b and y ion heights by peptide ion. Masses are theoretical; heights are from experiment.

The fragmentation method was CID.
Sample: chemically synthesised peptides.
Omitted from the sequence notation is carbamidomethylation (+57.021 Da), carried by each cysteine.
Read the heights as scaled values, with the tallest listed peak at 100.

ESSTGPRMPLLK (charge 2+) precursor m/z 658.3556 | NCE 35
Mz 217.08; intensity 1; label b2
Mz 260.20; intensity 19; label y2
Mz 304.11; intensity 1; label b3
Mz 373.28; intensity 4; label y3
Mz 379.24; intensity 1; label y6²⁺
Mz 405.16; intensity 2; label b4
Mz 423.69; intensity 1; label b8²⁺
Mz 456.28; intensity 11; label y8²⁺
Mz 462.18; intensity 1; label b5
Mz 470.33; intensity 28; label y4
Mz 472.22; intensity 6; label b9²⁺
Mz 506.80; intensity 11; label y9²⁺
Mz 528.76; intensity 10; label b10²⁺
Mz 550.32; intensity 15; label y10²⁺
Mz 559.24; intensity 3; label b6
Mz 585.30; intensity 18; label b11²⁺
Mz 593.83; intensity 80; label y11²⁺
Mz 601.37; intensity 9; label y5
Mz 715.34; intensity 11; label b7
Mz 757.48; intensity 1; label y6
Mz 846.38; intensity 32; label b8
Mz 854.53; intensity 19; label y7
Mz 911.55; intensity 20; label y8
Mz 943.43; intensity 3; label b9
Mz 1012.60; intensity 6; label y9
Mz 1056.51; intensity 75; label b10
Mz 1099.63; intensity 4; label y10
Mz 1169.60; intensity 100; label b11
Mz 1186.66; intensity 2; label y11

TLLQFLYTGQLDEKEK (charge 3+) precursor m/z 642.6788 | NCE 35
Mz 215.14; intensity 18; label b2
Mz 267.15; intensity 1; label y4²⁺
Mz 276.16; intensity 1; label y2
Mz 324.66; intensity 1; label y5²⁺
Mz 328.22; intensity 6; label b3
Mz 381.21; intensity 1; label y6²⁺
Mz 404.25; intensity 1; label y3
Mz 445.23; intensity 1; label y7²⁺
Mz 456.28; intensity 3; label b4
Mz 473.75; intensity 1; label y8²⁺
Mz 524.27; intensity 2; label y9²⁺
Mz 533.29; intensity 2; label y4
Mz 603.35; intensity 3; label b5
Mz 605.80; intensity 11; label y10²⁺
Mz 648.32; intensity 1; label y5
Mz 662.34; intensity 14; label y11²⁺
Mz 716.43; intensity 2; label b6
Mz 735.88; intensity 60; label y12²⁺
Mz 761.40; intensity 1; label y6
Mz 799.91; intensity 100; label y13²⁺
Mz 879.50; intensity 1; label b7
Mz 889.46; intensity 1; label y7
Mz 912.99; intensity 6; label y15²⁺
Mz 946.48; intensity 1; label y8
Mz 980.55; intensity 1; label b8
Mz 1037.57; intensity 1; label b9
Mz 1047.53; intensity 1; label y9
Mz 1165.63; intensity 1; label b10
Mz 1210.59; intensity 1; label y10
Mz 1278.71; intensity 1; label b11
Mz 1323.68; intensity 1; label y11
Mz 1393.74; intensity 1; label b12
Mz 1470.75; intensity 1; label y12
Mz 1522.78; intensity 1; label b13

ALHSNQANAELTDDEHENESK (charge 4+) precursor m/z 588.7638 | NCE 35
Mz 185.13; intensity 1; label b2
Mz 234.14; intensity 2; label y2
Mz 262.13; intensity 1; label b5²⁺
Mz 303.64; intensity 1; label y5²⁺
Mz 322.19; intensity 1; label b3
Mz 326.16; intensity 6; label b6²⁺
Mz 329.81; intensity 1; label y8³⁺
Mz 361.68; intensity 16; label b7²⁺
Mz 363.19; intensity 1; label y3
Mz 368.15; intensity 1; label y9³⁺
Mz 372.17; intensity 1; label y6²⁺
Mz 401.83; intensity 6; label y10³⁺
Mz 418.70; intensity 15; label b8²⁺
Mz 436.69; intensity 4; label y7²⁺
Mz 439.52; intensity 5; label y11³⁺
Mz 454.22; intensity 23; label b9²⁺
Mz 477.23; intensity 1; label y4
Mz 482.54; intensity 2; label y12³⁺
Mz 494.20; intensity 3; label y8²⁺
Mz 506.22; intensity 9; label y13³⁺
Mz 518.74; intensity 18; label b10²⁺
Mz 523.26; intensity 2; label b5
Mz 544.23; intensity 17; label y14³⁺
Mz 551.72; intensity 10; label y9²⁺
Mz 567.91; intensity 6; label y15³⁺
Mz 575.29; intensity 5; label b11²⁺
Mz 602.24; intensity 47; label y10²⁺
Mz 606.27; intensity 1; label y5
Mz 610.60; intensity 1; label y16³⁺
Mz 625.94; intensity 2; label b17³⁺
Mz 651.32; intensity 9; label b6
Mz 658.78; intensity 91; label y11²⁺
Mz 663.96; intensity 1; label b18³⁺
Mz 677.62; intensity 1; label y18³⁺
Mz 683.32; intensity 1; label b13²⁺
Mz 706.97; intensity 1; label b19³⁺
Mz 722.36; intensity 11; label b7
Mz 723.30; intensity 68; label y12²⁺
Mz 723.31; intensity 68; label y19³⁺
Mz 740.84; intensity 3; label b14²⁺
Mz 743.33; intensity 1; label y6
Mz 758.82; intensity 57; label y13²⁺
Mz 761.00; intensity 1; label y20³⁺
Mz 815.84; intensity 100; label y14²⁺
Mz 836.40; intensity 4; label b8
Mz 851.36; intensity 9; label y15²⁺
Mz 872.37; intensity 1; label y7
Mz 907.44; intensity 2; label b9
Mz 915.39; intensity 1; label y16²⁺
Mz 938.41; intensity 1; label b17²⁺
Mz 987.40; intensity 1; label y8
Mz 1036.48; intensity 1; label b10
Mz 1084.46; intensity 1; label y19²⁺
Mz 1102.43; intensity 1; label y9
Mz 1103.47; intensity 1; label b20²⁺
Mz 1149.56; intensity 1; label b11
Mz 1203.48; intensity 1; label y10
Mz 1316.56; intensity 1; label y11

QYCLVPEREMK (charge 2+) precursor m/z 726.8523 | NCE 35
Mz 278.15; intensity 6; label y2
Mz 292.13; intensity 2; label b2
Mz 395.20; intensity 1; label y6²⁺
Mz 407.20; intensity 1; label y3
Mz 452.16; intensity 5; label b3
Mz 501.28; intensity 1; label y8²⁺
Mz 563.30; intensity 7; label y4
Mz 565.24; intensity 5; label b4
Mz 581.29; intensity 5; label y9²⁺
Mz 653.80; intensity 7; label b10²⁺
Mz 662.82; intensity 7; label y10²⁺
Mz 664.31; intensity 12; label b5
Mz 692.34; intensity 2; label y5
Mz 761.37; intensity 1; label b6
Mz 789.39; intensity 100; label y6
Mz 888.46; intensity 14; label y7
Mz 890.41; intensity 1; label b7
Mz 1001.54; intensity 7; label y8
Mz 1046.51; intensity 1; label b8
Mz 1161.58; intensity 7; label y9
Mz 1175.55; intensity 12; label b9
Mz 1306.59; intensity 3; label b10
Mz 1324.64; intensity 1; label y10

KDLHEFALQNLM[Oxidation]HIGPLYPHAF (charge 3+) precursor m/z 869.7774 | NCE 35
Mz 244.13; intensity 1; label b2
Mz 247.64; intensity 1; label b4²⁺
Mz 312.16; intensity 1; label b5²⁺
Mz 357.21; intensity 2; label b3
Mz 374.18; intensity 4; label y3
Mz 374.19; intensity 4; label y6²⁺
Mz 421.21; intensity 1; label b7²⁺
Mz 451.23; intensity 1; label y8²⁺
Mz 471.24; intensity 22; label y4
Mz 494.27; intensity 5; label b4
Mz 576.30; intensity 4; label y10²⁺
Mz 623.31; intensity 8; label b5
Mz 634.30; intensity 6; label y5
Mz 649.82; intensity 4; label y11²⁺
Mz 655.35; intensity 4; label b11²⁺
Mz 706.36; intensity 4; label y12²⁺
Mz 728.87; intensity 5; label b12²⁺
Mz 747.38; intensity 4; label y6
Mz 763.38; intensity 6; label y13²⁺
Mz 770.38; intensity 11; label b6
Mz 797.40; intensity 20; label b13²⁺
Mz 827.41; intensity 22; label y14²⁺
Mz 841.42; intensity 12; label b7
Mz 844.44; intensity 18; label y7
Mz 853.94; intensity 41; label b14²⁺
Mz 882.45; intensity 12; label b15²⁺
Mz 883.96; intensity 9; label y15²⁺
Mz 901.46; intensity 30; label y8
Mz 919.47; intensity 5; label y16²⁺
Mz 930.97; intensity 2; label b16²⁺
Mz 954.50; intensity 7; label b8
Mz 987.52; intensity 19; label b17²⁺
Mz 993.01; intensity 13; label y17²⁺
Mz 1014.54; intensity 10; label y9
Mz 1057.53; intensity 11; label y18²⁺
Mz 1069.05; intensity 100; label b18²⁺
Mz 1082.56; intensity 6; label b9
Mz 1117.57; intensity 13; label b19²⁺
Mz 1126.06; intensity 11; label y19²⁺
Mz 1151.60; intensity 9; label y10
Mz 1182.60; intensity 11; label y20²⁺
Mz 1186.10; intensity 6; label b20²⁺
Mz 1196.61; intensity 4; label b10
Mz 1221.62; intensity 9; label b21²⁺
Mz 1240.11; intensity 9; label y21²⁺
Mz 1298.64; intensity 3; label y11
Mz 1309.69; intensity 3; label b11
Mz 1411.72; intensity 1; label y12
Mz 1456.73; intensity 3; label b12
Mz 1525.76; intensity 1; label y13
Mz 1593.78; intensity 1; label b13
Mz 1706.87; intensity 1; label b14
Mz 1763.89; intensity 1; label b15
Mz 1985.01; intensity 1; label y17

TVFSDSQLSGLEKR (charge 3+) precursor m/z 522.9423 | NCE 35
Mz 175.12; intensity 2; label y1
Mz 201.12; intensity 100; label b2
Mz 301.68; intensity 1; label y5²⁺
Mz 303.21; intensity 9; label y2
Mz 348.19; intensity 10; label b3
Mz 401.74; intensity 1; label y7²⁺
Mz 432.26; intensity 1; label y3
Mz 435.22; intensity 2; label b4
Mz 509.29; intensity 10; label y9²⁺
Mz 545.34; intensity 1; label y4
Mz 550.25; intensity 1; label b5
Mz 566.80; intensity 16; label y10²⁺
Mz 602.36; intensity 2; label y5
Mz 610.32; intensity 39; label y11²⁺
Mz 637.28; intensity 1; label b6
Mz 689.39; intensity 3; label y6
Mz 765.34; intensity 1; label b7
Mz 802.48; intensity 2; label y7
Mz 878.43; intensity 1; label b8
Mz 1022.48; intensity 1; label b10
Mz 1135.56; intensity 1; label b11
Mz 1264.61; intensity 1; label b12

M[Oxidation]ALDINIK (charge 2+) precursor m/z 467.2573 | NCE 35
Mz 147.11; intensity 4; label y1
Mz 219.08; intensity 33; label b2
Mz 260.20; intensity 5; label y2
Mz 301.68; intensity 1; label y5²⁺
Mz 332.16; intensity 41; label b3
Mz 358.22; intensity 4; label y6²⁺
Mz 374.24; intensity 18; label y3
Mz 393.74; intensity 1; label y7²⁺
Mz 447.19; intensity 17; label b4
Mz 487.32; intensity 26; label y4
Mz 560.27; intensity 4; label b5
Mz 602.35; intensity 88; label y5
Mz 674.32; intensity 3; label b6
Mz 715.43; intensity 100; label y6
Mz 786.47; intensity 13; label y7
Mz 787.40; intensity 12; label b7

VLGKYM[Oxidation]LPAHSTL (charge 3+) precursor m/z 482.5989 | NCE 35
Mz 213.16; intensity 8; label b2
Mz 229.12; intensity 1; label y4²⁺
Mz 233.15; intensity 1; label y2
Mz 270.18; intensity 1; label b3
Mz 281.17; intensity 1; label b5²⁺
Mz 313.17; intensity 2; label y6²⁺
Mz 320.18; intensity 1; label y3
Mz 354.69; intensity 1; label b6²⁺
Mz 369.71; intensity 1; label y7²⁺
Mz 398.28; intensity 1; label b4
Mz 411.23; intensity 4; label b7²⁺
Mz 457.24; intensity 1; label y4
Mz 459.76; intensity 1; label b8²⁺
Mz 495.28; intensity 1; label b9²⁺
Mz 528.28; intensity 1; label y5
Mz 561.34; intensity 1; label b5
Mz 563.81; intensity 1; label b10²⁺
Mz 588.81; intensity 1; label y10²⁺
Mz 607.32; intensity 1; label b11²⁺
Mz 617.32; intensity 100; label y11²⁺
Mz 625.33; intensity 6; label y6
Mz 657.85; intensity 6; label b12²⁺
Mz 673.86; intensity 20; label y12²⁺
Mz 708.37; intensity 1; label b6
Mz 738.41; intensity 1; label y7
Mz 821.46; intensity 1; label b7
Mz 885.45; intensity 1; label y8
Mz 1048.51; intensity 1; label y9